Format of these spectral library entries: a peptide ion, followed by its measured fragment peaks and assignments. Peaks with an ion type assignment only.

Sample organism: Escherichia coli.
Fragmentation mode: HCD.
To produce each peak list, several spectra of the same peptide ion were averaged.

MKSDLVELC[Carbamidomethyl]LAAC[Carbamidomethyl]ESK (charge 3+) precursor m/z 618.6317
129.102 85 y(1)-H2O
130.086 15 y(1)-NH3
133.043 44 immonium C(cam)
147.113 25 y(1)
157.134 12 LA-CO internal
185.129 11 LA internal
216.134 10 y(2)-H2O
234.145 35 y(2)
290.081 9 C[Carbamidomethyl]E internal
316.150 13 SDL internal
345.176 12 y(3)-H2O
363.187 11 y(3)
415.220 9 SDLV internal
523.217 37 y(4)
575.287 17 b(5)
594.255 61 y(5)
665.292 100 y(6)
674.355 20 b(6)
778.377 59 y(7)
803.397 34 b(7)
916.481 16 b(8)
938.404 32 y(8)
1076.512 10 b(9)
Estimated confidence: 99%

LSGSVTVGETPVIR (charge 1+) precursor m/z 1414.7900
112.087 4 immonium R-NH3
175.119 100 y(1)
197.129 5 PV internal
288.205 4 y(2)
484.324 37 y(4)
585.371 89 y(5)
626.352 7 b(7)-H2O
644.363 3 b(7)
754.412 6 y(7)-NH3
771.437 5 y(7)
870.501 4 y(8)
913.465 10 b(10)-H2O
931.478 7 b(10)
1214.676 7 y(12)
1396.779 66 p-H2O
Estimated confidence: 99%

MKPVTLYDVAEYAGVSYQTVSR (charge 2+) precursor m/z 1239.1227
175.119 18 y(1)
197.128 35 PV internal
260.142 17 b(2)
262.151 20 y(2)
280.165 29 PVT-H2O internal
298.176 67 PVT internal
411.260 46 PVTL internal
462.268 16 y(4)
574.324 17 PVTLY internal
689.351 42 PVTLYD internal
840.420 50 y(7)
948.483 19 b(8)
996.510 70 y(9)
1047.552 16 b(9)
1067.547 60 y(10)
1230.612 65 y(11)
1359.653 57 y(12)
1430.691 100 y(13)
1529.757 48 y(14)
1644.783 63 y(15)
1807.846 83 y(16)
1920.930 30 y(17)
2021.980 42 y(18)
Estimated confidence: 99%